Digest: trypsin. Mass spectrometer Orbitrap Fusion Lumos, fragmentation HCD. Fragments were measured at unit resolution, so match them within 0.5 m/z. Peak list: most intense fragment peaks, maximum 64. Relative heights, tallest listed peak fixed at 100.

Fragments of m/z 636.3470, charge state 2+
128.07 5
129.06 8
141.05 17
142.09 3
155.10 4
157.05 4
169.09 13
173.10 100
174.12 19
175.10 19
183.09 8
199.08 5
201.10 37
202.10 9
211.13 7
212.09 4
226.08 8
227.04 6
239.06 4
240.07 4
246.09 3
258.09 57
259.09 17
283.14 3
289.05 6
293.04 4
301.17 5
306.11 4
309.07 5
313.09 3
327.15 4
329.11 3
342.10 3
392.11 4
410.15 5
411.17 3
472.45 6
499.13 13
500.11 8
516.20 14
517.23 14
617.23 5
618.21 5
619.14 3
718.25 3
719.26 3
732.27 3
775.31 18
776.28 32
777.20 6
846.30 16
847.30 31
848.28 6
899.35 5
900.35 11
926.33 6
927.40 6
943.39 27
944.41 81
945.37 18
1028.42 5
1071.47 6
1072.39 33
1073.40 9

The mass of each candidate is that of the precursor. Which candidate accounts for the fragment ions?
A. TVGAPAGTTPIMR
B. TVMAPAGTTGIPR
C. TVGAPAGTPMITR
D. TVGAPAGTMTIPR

Pick A, TVGAPAGTTPIMR. Count the b and y ions that match: 13 for A, 4 for B, 11 for C and 11 for D.

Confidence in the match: firm
Peak assignments: {"306.11": "y2", "516.20": "y4", "617.23": "y5", "718.25": "y6", "775.31": "y7", "846.30": "y8", "943.39": "y9", "1071.47": "y11", "201.10": "b2", "258.09": "b3", "329.11": "b4", "157.05": "y1-H2O", "289.05": "y2-NH3", "926.33": "y9-NH3", "183.09": "b2-H2O", "240.07": "b3-H2O", "173.10": "a2", "301.17": "a4"}